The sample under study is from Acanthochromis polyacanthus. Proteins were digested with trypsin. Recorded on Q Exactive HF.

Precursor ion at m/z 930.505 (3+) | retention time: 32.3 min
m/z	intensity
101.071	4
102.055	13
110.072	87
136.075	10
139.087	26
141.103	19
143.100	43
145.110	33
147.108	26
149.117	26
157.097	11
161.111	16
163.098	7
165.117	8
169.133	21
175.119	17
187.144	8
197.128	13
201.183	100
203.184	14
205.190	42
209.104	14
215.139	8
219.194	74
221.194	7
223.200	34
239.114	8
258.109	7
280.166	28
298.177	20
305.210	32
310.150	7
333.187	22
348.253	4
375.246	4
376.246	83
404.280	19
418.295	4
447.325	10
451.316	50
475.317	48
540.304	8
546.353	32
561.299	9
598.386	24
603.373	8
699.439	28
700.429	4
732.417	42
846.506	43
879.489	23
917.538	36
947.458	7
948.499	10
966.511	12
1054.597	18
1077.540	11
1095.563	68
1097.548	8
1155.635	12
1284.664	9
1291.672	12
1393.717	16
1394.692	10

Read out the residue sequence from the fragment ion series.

In neutral form, the 3+ precursor at m/z 930.505 has a mass of 2788.493 Da.

y ladder, starting at 19.018 for water plus a proton, read from the C-terminus:
y1 451.316: +432.298 = K(+304.21)
y2 598.386: +147.070 = F
y3 699.439: +101.053 = T
y4 846.506: +147.067 = F
y5 917.538: +71.032 = A
y6 1054.597: +137.059 = H
y7 1155.635: +101.038 = T
y8 1284.664: +129.029 = E
From the final y ion to the full peptide (MH+): 1504.84 = an open gap

The b series is read from the N-terminus and starts from a proton (1.007):
b1 376.246: +375.239 = A with the terminal +304.21
b2 475.317: +99.071 = V
b3 546.353: +71.036 = A
b4 603.373: +57.020 = G
b5 732.417: +129.044 = E
b6 879.489: +147.072 = F
b7 966.511: +87.022 = S
b8 1095.563: +129.052 = E
b10 1291.672: +196.109 = a gap consistent with P + V

Between the cleavages of b 1291.672 and y 1284.664, by the precursor mass: 214.17 = an open gap

Together the steps give (+304.21)-AVAGEFSE[gap 196.109][gap 214.17]ETHAFTFK(+304.21), with each open stretch written as its mass.

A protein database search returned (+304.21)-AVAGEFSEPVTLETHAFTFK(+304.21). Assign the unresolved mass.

196.109 = PV (calculated 196.121)
214.17 = TL (calculated 214.132)
Its calculated mass is 2788.490 Da, and the precursor gives 2788.493.

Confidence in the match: 0.99
Ion assignments:
- 451.316: y1 +K(+304.21)
- 598.386: y2 +F
- 699.439: y3 +T
- 846.506: y4 +F
- 917.538: y5 +A
- 1054.597: y6 +H
- 1155.635: y7 +T
- 1284.664: y8 +E
- 376.246: b1 +(+304.21)-A
- 475.317: b2 +V
- 546.353: b3 +A
- 603.373: b4 +G
- 732.417: b5 +E
- 879.489: b6 +F
- 966.511: b7 +S
- 1095.563: b8 +E
- 1291.672: b10 +PV
- 948.499: b7-H2O
- 1077.540: b8-H2O
- 348.253: a1
- 447.325: a2
- 169.133: int PV-CO
- 187.144: int TL-CO
- 197.128: int PV
- 209.104: int HA
- 215.139: int TL
- 239.114: int TH
- 258.109: int AGE
- 280.166: int PVT-H2O
- 298.177: int PVT
- 310.150: int THA
- 540.304: int PVTLE
- 102.055: immonium E
- 110.072: immonium H
- 305.210: tag ion